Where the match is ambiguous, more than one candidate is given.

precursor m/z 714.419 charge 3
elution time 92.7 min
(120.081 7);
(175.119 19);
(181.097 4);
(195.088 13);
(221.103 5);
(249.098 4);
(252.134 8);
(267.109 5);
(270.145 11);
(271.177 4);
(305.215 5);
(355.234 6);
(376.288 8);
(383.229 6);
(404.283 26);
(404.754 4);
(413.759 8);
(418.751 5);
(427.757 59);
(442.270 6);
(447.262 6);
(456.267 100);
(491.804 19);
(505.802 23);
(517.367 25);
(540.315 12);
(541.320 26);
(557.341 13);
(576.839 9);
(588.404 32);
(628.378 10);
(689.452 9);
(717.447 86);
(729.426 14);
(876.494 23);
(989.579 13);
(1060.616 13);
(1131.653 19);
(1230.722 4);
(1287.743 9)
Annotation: 175.119 y1 | 557.341 y5 | 628.378 y6 | 729.426 y7 | 876.494 y8 | 989.579 y9 | 1060.616 y10 | 1131.653 y11 | 1230.722 y12 | 1287.743 y13 | 404.283 b1 | 517.367 b2 | 588.404 b3 | 717.447 b4 | 427.757 b5++ | 456.267 b6++ | 505.802 b7++ | 541.320 b8++ | 576.839 b9++ | 271.177 y2-NH3 | 540.315 y5-NH3 | 418.751 b5-H2O++ | 447.262 b6-H2O++ | 376.288 a1 | 689.452 a4 | 195.088 int HG | 249.098 int EH-H2O | 252.134 int TAP-H2O | 267.109 int EH | 270.145 int TAP | 355.234 int VAAL | 383.229 int PTAI | 120.081 immonium F | 305.215 tag ion
Best match: [TMTpro]-VLAEHGVAALFTAPTAIR
Probability: 0.99
Not ruled out: nothing close
Molecular formula: C92[13C]7H162N24[15N]2O26
Explained intensity: 93%
Backbone bonds with an ion: 14 of 17
Organism: Rattus norvegicus

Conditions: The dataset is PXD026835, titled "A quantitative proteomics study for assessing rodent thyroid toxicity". The biological source of the sample is Rattus norvegicus. Conditions of this sample: strain: Wistar (RjHan:WI), male; material: liver; fraction: 1. Protease used: trypsin. Measured on Q Exactive HF (HCD).